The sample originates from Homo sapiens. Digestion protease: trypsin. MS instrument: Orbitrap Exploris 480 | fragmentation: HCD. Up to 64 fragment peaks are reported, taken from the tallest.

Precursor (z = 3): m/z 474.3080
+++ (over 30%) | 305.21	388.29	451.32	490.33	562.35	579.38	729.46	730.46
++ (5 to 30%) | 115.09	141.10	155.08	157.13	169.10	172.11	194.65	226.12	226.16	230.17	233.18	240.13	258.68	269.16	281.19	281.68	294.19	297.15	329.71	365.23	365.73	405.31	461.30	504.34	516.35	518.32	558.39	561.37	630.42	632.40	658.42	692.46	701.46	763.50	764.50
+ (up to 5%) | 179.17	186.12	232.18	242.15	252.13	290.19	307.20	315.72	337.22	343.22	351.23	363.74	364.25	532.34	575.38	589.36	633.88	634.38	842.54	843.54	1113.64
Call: K[TMTpro]GPAAIQK[TMTpro]
Conf.: good
Mods: a TMTpro tag on K1 and a TMTpro tag on K8; Chemical formula: C52[13C]14H115N13[15N]4O16; Backbone bonds with an ion: 6 of 7; Taxon: Homo sapiens
Assignments: int PA-CO at 141.10, int GP at 155.08, int PA at 169.10, int GPA at 226.12, y1 2+ at 226.16, int PAA at 240.13, int IQ at 242.15, y2-NH3 2+ at 281.68, y2 2+ at 290.19, b3 2+ at 294.19, int GPAA at 297.15, whole tag at 305.21, b4 2+ at 329.71, b5 2+ at 365.23, a1 at 405.31, y1 at 451.32, b2 at 490.33, y2-H2O at 561.37, y2-NH3 at 562.35, y2 at 579.38, a4 at 630.42, b4 at 658.42, y3 at 692.46, a5 at 701.46, b5 at 729.46, y4 at 763.50, b6 at 842.54, b6 M+1 at 843.54